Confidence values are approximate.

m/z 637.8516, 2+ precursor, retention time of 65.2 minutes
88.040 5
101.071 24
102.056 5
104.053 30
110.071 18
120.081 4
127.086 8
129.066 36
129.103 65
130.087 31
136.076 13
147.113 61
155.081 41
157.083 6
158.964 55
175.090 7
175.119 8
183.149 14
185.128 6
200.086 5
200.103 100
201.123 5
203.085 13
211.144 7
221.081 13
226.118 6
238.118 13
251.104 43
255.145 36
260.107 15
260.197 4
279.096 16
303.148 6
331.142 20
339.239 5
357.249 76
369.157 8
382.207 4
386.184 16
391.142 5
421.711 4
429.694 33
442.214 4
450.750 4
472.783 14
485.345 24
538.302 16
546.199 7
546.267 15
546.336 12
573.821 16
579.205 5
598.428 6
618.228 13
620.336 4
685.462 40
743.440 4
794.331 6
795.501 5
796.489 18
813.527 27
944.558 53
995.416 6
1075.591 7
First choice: GAAMMQSLKPIK, probability 99%
Elemental formula: C55H99N15O15S2
Mass error: -0.0 ppm
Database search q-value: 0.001
Neutral mass: 1273.689 Da
Marked peaks: {"b(3)+": 200.103, "y(3)+": 357.249, "y(1)-H2O+": 129.103, "y(1)+": 147.113, "y(8)+": 944.558, "y(6)+": 685.462, "b(2)+": 129.066, "y(1)-NH3+": 130.087, "immonium M": 104.053, "a(2)+": 101.071, "y(4)+": 485.345, "b(4)+": 331.142, "y(7)-NH3+": 796.489, "y(10)++": 573.821, "y(9)++": 538.302, "internal MQ": 260.107, "y(8)++": 472.783, "internal PI-CO": 183.149, "internal AM": 203.085, "internal PI": 211.144, "internal AM-CO": 175.090, "y(9)+": 1075.591, "a(4)+": 303.148, "y(5)+": 598.428, "y(7)-H2O+": 795.501, "internal SL": 201.123, "y(3)-H2O+": 339.239, "y(2)+": 260.197}

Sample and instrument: Taxon: Arabidopsis thaliana. Conditions of this sample: material: seedling nuclei; time: 10 days old; genotype: DEK3 T313D-GFP (phospho-mimic); treatment: GFP immunoprecipitation; extract: anti-GFP pull-down of cross-linked nuclear extract. Proteolysis was carried out with trypsin. MS instrument: Q Exactive | fragmentation: HCD.